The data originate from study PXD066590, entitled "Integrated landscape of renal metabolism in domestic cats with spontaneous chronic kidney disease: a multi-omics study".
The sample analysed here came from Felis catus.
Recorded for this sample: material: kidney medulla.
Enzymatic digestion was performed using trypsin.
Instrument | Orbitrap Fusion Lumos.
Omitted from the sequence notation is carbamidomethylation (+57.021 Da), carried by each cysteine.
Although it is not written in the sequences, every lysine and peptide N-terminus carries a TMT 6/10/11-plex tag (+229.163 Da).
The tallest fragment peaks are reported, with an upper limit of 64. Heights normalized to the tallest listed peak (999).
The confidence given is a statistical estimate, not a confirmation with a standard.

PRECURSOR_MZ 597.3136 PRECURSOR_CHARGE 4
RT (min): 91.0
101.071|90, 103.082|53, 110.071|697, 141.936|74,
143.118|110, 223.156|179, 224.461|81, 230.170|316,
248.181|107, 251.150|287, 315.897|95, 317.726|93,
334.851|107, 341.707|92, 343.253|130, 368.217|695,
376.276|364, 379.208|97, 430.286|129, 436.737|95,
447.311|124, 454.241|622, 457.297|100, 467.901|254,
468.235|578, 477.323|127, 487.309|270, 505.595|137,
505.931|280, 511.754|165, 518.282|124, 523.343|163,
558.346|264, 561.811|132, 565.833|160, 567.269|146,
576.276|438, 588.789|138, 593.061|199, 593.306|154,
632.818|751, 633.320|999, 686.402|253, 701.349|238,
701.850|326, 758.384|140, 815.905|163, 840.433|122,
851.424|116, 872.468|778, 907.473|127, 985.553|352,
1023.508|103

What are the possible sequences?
{"LSGAQADLHIEDGDSIRFGR": "99%"}

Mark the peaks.
379.208 y3, 368.217 y6++, 907.473 y8, 454.241 y8++, 511.754 y9++, 576.276 y10++, 632.818 y11++, 701.349 y12++, 467.901 y12+++, 505.595 y13+++, 343.253 b1, 430.286 b2, 487.309 b3, 558.346 b4, 686.402 b5, 872.468 b7, 985.553 b8, 561.811 b9++, 518.282 y4-NH3, 567.269 y10-H2O++, 593.061 precursor-NH3++++, 223.156 internal LH-CO, 251.150 internal LH, 101.071 immonium Q, 110.071 immonium H, 230.170 cleaved tag, 593.306 precursor-NH3++++ isotope, 633.320 y11++ isotope, 701.850 y12++ isotope

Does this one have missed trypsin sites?
The number of missed sites is 1: after R17.

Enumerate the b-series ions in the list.
b1, b2, b3, b4, b5, b7, b8 and b9.

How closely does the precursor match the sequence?
m/z (calc) = 597.3133; error = +0.6 ppm.